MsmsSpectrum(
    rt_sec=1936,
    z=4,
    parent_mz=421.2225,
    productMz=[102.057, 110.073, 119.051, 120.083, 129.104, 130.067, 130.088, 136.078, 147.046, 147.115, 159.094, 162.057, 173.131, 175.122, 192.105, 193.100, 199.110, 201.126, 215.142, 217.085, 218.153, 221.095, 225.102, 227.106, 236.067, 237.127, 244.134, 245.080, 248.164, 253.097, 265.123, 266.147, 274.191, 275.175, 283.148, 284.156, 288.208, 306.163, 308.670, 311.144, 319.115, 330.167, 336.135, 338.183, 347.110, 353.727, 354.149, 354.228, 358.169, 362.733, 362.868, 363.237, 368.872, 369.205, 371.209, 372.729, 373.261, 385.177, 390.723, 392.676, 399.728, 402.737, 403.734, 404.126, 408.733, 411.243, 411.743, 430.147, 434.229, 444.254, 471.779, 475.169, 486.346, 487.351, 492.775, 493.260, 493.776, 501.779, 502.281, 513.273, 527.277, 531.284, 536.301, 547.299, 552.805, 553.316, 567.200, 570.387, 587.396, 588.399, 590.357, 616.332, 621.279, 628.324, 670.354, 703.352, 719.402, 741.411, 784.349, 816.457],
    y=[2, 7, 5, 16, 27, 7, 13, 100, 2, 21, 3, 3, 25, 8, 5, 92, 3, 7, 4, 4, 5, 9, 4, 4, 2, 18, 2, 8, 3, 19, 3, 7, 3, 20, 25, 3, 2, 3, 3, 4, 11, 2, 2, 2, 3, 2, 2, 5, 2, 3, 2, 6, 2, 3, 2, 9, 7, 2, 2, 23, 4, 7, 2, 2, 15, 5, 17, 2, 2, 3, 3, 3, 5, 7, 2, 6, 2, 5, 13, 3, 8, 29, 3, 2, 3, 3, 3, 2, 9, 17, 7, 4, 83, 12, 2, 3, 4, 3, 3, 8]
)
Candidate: YTDKTWAPETDKVK, highly likely
Chemical formula: C76H116N18O25
Precursor mass error: +14.8 ppm
Explained intensity: 25%
Neutral mass: 1680.861 Da
Assigned peaks: 147.115: y1, 590.357: y5, 719.402: y6, 816.457: y7, 408.733: y7++, 444.254: y8++, 265.123: b2, 129.104: y1-H2O, 130.088: y1-NH3, 399.728: y7-H2O++, 237.127: a2, 670.354: int PETDKV, 102.057: imm E, 136.078: imm Y, 159.094: imm W

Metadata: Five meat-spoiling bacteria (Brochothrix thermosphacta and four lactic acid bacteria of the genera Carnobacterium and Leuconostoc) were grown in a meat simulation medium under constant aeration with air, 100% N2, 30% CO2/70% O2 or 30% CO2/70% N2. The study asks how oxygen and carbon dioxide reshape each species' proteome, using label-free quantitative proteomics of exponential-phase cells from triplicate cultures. The sample: material: bacterial cells; medium: meat simulation medium; time: exponential growth phase. Cleaved with trypsin. Fragmentation: HCD; instrument: Q Exactive HF-X.